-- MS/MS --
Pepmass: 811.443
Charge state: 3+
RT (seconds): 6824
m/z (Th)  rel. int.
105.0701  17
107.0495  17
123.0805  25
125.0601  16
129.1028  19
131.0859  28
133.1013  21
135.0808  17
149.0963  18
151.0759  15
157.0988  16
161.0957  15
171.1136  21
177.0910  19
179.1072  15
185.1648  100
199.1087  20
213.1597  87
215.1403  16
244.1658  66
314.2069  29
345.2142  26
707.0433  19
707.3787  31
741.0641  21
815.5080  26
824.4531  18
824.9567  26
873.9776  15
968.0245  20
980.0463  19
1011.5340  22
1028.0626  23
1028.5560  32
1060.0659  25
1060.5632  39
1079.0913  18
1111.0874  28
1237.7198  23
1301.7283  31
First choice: VITPSSTVAM[+15.9949]KPM[+15.9949]ELPFIITPK [90%]
Elemental formula: C111H186N24O32S2; Matched intensity: 69%; Backbone bonds with an ion: 10 of 21; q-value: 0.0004; Species: Saccharomyces cerevisiae
Ions assigned: 129.1028: y1-H2O; 171.1136: VA internal; 185.1648: a2; 199.1087: TP internal; 213.1597: b2; 215.1403: IT internal; 244.1658: y2; 314.2069: b3; 345.2142: y3; 707.0433: y19+++; 707.3787: y19+++ isotope; 815.5080: y7; 824.4531: y14++; 824.9567: y14++ isotope; 873.9776: y15++; 968.0245: y17++; 1011.5340: y18++; 1028.0626: y19-CH4SO++; 1028.5560: y19-CH4SO++ isotope; 1060.0659: y19++; 1060.5632: y19++ isotope; 1237.7198: y11-CH4SO; 1301.7283: y11

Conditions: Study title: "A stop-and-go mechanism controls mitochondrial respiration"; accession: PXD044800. Sample organism: Saccharomyces cerevisiae. Enzyme: trypsin. MS/MS acquired on Orbitrap Exploris 480.